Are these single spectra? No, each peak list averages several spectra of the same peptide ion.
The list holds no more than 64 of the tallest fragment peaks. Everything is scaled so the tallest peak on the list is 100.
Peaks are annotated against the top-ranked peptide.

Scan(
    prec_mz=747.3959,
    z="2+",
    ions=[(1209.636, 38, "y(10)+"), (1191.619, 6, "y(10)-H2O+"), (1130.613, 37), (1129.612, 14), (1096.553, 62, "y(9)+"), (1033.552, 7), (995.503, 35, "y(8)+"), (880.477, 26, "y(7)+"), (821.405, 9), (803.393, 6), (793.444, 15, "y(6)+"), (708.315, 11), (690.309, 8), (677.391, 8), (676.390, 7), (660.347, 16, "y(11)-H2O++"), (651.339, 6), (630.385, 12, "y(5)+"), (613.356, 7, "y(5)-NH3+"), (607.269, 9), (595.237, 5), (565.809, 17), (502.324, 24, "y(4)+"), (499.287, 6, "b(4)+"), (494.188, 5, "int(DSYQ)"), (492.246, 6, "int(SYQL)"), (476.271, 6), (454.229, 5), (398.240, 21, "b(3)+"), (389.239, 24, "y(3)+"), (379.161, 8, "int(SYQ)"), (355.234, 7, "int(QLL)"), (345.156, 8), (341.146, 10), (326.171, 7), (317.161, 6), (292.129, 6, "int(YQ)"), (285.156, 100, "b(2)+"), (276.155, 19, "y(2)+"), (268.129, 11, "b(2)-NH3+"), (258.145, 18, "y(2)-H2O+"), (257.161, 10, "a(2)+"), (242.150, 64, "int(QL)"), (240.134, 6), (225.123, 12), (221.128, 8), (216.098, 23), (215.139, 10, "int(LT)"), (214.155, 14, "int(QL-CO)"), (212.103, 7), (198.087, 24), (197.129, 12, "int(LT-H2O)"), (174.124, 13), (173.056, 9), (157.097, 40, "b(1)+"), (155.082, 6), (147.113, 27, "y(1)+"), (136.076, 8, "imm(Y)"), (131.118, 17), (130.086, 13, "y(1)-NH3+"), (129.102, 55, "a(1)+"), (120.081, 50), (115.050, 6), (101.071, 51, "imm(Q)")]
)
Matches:
1) [Carbamyl]-LQLTDSYQLLEK - 0.99
Modifications: carbamylation on the N-terminus
Intensity explained: 68%
Backbone bonds with an ion: 11 of 11
Protein's organism: Escherichia coli

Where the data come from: The sample is from Escherichia coli. The method of fragmentation was HCD.